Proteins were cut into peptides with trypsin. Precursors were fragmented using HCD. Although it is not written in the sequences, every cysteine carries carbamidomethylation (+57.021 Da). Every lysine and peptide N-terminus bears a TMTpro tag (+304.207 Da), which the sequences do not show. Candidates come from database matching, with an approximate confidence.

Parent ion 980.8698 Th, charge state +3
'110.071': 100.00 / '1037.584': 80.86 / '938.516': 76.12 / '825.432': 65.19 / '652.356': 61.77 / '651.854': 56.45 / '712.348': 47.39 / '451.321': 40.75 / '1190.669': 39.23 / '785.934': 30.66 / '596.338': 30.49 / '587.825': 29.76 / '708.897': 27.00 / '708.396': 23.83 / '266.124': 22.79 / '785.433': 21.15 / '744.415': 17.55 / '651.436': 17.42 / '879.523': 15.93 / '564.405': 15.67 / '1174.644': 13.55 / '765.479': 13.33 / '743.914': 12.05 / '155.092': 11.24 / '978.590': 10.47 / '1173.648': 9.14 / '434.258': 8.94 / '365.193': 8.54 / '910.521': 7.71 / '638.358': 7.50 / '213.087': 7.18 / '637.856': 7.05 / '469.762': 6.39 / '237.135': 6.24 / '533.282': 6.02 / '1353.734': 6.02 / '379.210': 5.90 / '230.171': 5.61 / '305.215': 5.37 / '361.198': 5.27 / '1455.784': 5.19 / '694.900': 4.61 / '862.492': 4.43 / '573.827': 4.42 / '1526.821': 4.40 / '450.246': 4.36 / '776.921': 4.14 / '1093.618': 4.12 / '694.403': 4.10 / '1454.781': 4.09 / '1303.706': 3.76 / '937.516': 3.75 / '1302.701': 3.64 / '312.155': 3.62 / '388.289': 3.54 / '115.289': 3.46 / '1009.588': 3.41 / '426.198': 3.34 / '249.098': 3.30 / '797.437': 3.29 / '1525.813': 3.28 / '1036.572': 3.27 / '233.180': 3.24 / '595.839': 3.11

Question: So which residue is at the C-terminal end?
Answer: Lysine, symbol K.

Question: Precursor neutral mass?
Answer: Computed: 2939.588 Da. Method: (m/z − 1.00728) × 3.

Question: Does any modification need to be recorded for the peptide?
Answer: No, nothing to report.

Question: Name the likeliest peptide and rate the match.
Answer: EYDLIVHQLATYPDVNNSIK, high

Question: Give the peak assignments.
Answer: 110.071 -> imm(H), 213.087 -> int PD, 237.135 -> int VH, 266.124 -> int HQ, 305.215 -> intact tag, 312.155 -> int PDV, 365.193 -> int VHQ, 379.210 -> int HQL, 426.198 -> int PDVN, 434.258 -> b1, 450.246 -> int HQLA, 451.321 -> y1, 564.405 -> y2, 587.825 -> b7++, 595.839 -> y8++, 651.436 -> y3, 651.854 -> b8++, 652.356 -> b8++ iso1, 708.396 -> b9++, 708.897 -> b9++ iso1, 712.348 -> b3, 743.914 -> b10++, 744.415 -> b10++ iso1, 765.479 -> y4, 785.433 -> b11-H2O++, 785.934 -> b11-H2O++ iso1, 797.437 -> a4, 825.432 -> b4, 862.492 -> y5-NH3, 879.523 -> y5, 910.521 -> a5, 938.516 -> b5, 978.590 -> y6, 1009.588 -> a6, 1037.584 -> b6, 1093.618 -> y7, 1173.648 -> y8-NH3, 1174.644 -> b7, 1190.669 -> y8, 1302.701 -> b8, 1303.706 -> b8 iso1, 1353.734 -> y9, 1454.781 -> y10, 1455.784 -> y10 iso1, 1525.813 -> y11, 1526.821 -> y11 iso1

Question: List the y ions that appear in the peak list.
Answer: y1, y2, y3, y4, y5, y6, y7, y8, y9, y10 and y11.